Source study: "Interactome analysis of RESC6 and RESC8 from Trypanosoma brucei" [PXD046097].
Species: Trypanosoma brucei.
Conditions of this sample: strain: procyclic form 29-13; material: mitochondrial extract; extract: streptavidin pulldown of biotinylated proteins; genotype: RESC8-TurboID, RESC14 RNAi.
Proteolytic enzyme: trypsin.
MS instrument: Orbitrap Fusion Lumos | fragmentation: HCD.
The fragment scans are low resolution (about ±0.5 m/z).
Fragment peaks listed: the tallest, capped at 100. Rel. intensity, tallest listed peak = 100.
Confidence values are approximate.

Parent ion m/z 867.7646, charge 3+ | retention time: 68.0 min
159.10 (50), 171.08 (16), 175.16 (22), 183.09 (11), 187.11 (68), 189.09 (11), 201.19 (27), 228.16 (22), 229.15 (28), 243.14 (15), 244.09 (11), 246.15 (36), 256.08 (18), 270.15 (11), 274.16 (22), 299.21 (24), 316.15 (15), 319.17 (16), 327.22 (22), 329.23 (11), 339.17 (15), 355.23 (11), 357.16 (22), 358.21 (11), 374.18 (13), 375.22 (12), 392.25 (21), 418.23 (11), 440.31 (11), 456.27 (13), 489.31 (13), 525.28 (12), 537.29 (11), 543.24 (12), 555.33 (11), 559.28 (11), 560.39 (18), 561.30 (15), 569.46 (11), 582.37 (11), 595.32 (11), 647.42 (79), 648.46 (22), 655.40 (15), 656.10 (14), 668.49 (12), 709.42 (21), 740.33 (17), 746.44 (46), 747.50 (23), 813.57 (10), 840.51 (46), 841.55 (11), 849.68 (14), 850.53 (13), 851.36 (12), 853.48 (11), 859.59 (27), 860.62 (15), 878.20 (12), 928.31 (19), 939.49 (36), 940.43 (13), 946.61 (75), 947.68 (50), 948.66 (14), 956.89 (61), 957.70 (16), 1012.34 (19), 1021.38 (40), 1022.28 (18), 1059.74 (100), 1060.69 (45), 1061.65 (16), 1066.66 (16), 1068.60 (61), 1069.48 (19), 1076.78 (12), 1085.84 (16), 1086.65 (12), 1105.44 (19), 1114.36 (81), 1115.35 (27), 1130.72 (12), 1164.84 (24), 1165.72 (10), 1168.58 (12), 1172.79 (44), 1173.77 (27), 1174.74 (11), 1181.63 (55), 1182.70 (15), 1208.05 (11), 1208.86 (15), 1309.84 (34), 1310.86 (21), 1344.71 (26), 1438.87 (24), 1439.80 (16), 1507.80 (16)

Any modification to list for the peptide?
No, none to report.

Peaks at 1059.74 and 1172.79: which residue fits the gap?
Between the peaks lies a gap of 113.05, matching leucine or isoleucine (L/I), for which the residue mass is 113.08.

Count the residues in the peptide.
Peptide length = 25 residues.

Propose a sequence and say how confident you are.
GESTGEEGTESVEHILSLVSASQVR (99%)

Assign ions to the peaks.
y1 175.16
y4 489.31
y5 560.39
y6 647.42
y7 746.44
y8 859.59
y9 946.61
y10 1059.74
y11 1172.79
y12 1309.84
y12²⁺ 655.40
y13 1438.87
y18²⁺ 956.89
y20²⁺ 1085.84
y21²⁺ 1114.36
b2 187.11
b3 274.16
b12²⁺ 582.37
b6-H2O 543.24
a2 159.10
a3 246.15
y19²⁺ or b20²⁺ 1021.38
y22²⁺ or b23²⁺ 1164.84
y6 M+1 648.46
y7 M+1 747.50
y8 M+1 860.62
y9 M+1 947.68
y10 M+1 1060.69
y11 M+1 1173.77
y12 M+1 1310.86
y13 M+1 1439.80

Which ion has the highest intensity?
m/z 1059.74: y10, the last 10 residues (LSLVSASQVR), charge 1+.

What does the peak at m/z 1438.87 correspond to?
m/z 1438.87 is identified as y13, representing the last 13 residues (EHILSLVSASQVR), charge 1+.

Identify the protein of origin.
Uncharacterized protein (Tb10.70.3940, Q38BP8), residues 80 to 104.

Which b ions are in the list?
b2, b3 and b12.